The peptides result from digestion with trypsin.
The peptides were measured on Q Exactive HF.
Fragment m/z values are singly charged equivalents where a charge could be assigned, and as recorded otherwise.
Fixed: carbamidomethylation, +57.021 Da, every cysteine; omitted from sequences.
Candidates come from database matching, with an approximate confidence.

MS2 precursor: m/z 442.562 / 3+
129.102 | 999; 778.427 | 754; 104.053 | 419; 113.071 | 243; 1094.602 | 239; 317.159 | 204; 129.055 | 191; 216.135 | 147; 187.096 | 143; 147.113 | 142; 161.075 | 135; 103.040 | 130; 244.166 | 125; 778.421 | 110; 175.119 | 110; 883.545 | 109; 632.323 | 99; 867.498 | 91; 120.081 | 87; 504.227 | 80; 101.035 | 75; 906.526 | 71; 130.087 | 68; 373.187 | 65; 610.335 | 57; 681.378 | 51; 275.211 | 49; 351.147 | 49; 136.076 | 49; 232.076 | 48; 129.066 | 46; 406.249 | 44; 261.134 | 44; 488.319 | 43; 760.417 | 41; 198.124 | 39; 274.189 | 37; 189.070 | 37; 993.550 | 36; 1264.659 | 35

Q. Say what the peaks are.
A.
| m/z | ion |
|---|---|
| 101.04 | b1 |
| 104.05 | Imm-M |
| 120.08 | Imm-F |
| 129.10 | y1-H2O |
| 130.09 | y1-NH3 |
| 147.11 | y1 |
| 232.08 | b2 |
| 275.21 | y2 |
| 373.19 | internal PAGF |
| 406.25 | y3 |
| 504.23 | internal PAGFM |
| 610.34 | y5 |
| 632.32 | internal PAGFMK |
| 681.38 | y6 |
| 778.43 | y7 |
| 906.53 | y8 |
| 993.55 | y9 |
| 1094.60 | y10 |

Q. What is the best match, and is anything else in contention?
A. (+43.01)-GMTSKPAGFMKK
Chance of being right: 0.85
Alternatives: something else, probability 0.15

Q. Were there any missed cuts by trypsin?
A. 1 altogether: after K11.

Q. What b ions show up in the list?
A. b1 and b2.

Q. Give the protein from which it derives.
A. Small ribosomal subunit protein uS19 (RPS15, Q01855, Saccharomyces cerevisiae), residues 48 to 59.